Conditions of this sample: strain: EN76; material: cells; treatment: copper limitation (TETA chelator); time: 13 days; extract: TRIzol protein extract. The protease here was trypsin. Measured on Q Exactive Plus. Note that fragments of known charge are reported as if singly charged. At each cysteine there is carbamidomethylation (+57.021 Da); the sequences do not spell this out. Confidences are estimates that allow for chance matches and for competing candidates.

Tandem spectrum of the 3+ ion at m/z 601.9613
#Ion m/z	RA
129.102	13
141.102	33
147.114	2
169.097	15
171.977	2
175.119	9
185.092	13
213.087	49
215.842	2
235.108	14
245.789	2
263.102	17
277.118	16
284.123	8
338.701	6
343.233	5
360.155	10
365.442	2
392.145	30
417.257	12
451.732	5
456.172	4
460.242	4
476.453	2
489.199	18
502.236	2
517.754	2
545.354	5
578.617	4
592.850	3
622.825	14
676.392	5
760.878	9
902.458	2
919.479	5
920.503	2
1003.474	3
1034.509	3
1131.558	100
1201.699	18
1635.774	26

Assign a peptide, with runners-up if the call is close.
APDFELPDQDMKNRK
Probability correct: 99%

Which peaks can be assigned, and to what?
1131.558 y(9)
213.087 PD internal
141.102 a(2)
392.145 DFE internal
1635.774 y(13)
489.199 PDFE internal
263.102 DF internal
277.118 FE internal
169.097 b(2)
235.108 DF-CO internal
622.825 y(10)^2+
185.092 PD-CO internal
129.102 y(1)-H2O
417.257 y(3)
360.155 PDF internal
760.878 y(12)^2+
284.123 b(3)
338.701 y(5)^2+
451.732 y(7)-NH3^2+
676.392 y(5)
545.354 y(4)
919.479 y(7)
460.242 y(7)^2+
456.172 PDQD internal
1034.509 y(8)
902.458 y(7)-NH3
517.754 y(8)^2+
147.114 y(1)

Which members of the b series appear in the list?
b2 and b3.

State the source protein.
Alkyl hydroperoxide reductase (NVIE_013750, A0A060HG58), residues 24 to 38.

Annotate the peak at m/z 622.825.
m/z 622.825 represents y(10)^2+, namely the last 10 residues (LPDQDMKNRK), charge 2+.